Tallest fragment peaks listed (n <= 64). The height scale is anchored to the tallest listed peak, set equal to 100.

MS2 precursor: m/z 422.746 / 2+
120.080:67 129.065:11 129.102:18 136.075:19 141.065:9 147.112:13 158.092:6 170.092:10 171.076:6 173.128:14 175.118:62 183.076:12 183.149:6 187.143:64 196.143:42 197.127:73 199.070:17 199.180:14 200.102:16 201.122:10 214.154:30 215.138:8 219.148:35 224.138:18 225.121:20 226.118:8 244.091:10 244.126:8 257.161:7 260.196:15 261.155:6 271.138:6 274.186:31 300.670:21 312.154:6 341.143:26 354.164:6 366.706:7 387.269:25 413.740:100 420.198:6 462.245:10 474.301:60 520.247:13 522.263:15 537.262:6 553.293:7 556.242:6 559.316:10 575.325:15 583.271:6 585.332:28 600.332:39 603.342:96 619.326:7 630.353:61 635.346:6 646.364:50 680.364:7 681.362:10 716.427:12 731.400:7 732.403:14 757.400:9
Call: QLESLVR (99%)
Formula: C36H65N11O12 | Bond coverage: 6 of 6 | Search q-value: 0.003 | Protein's organism: Caenorhabditis elegans | Precursor neutral mass: 843.477 Da | Residues the ladder does not order: none
Annotated peaks: 175.118 -> y1; 274.186 -> y2; 387.269 -> y3; 474.301 -> y4; 603.342 -> y5; 716.427 -> y6; 158.092 -> y1-NH3; 257.161 -> y2-NH3; 585.332 -> y5-H2O; 224.138 -> b2-H2O; 225.121 -> b2-NH3; 354.164 -> b3-NH3; 553.293 -> b5-H2O; 214.154 -> a2; 413.740 -> precursor-H2O^2

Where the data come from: Taxonomy: Caenorhabditis elegans. Sample details: material: embryos; treatment: heat stress (26 °C); extract: GFP-Trap immunoprecipitation. Digestion was done with trypsin. Spectra were acquired by HCD fragmentation; the instrument was Orbitrap Exploris 480.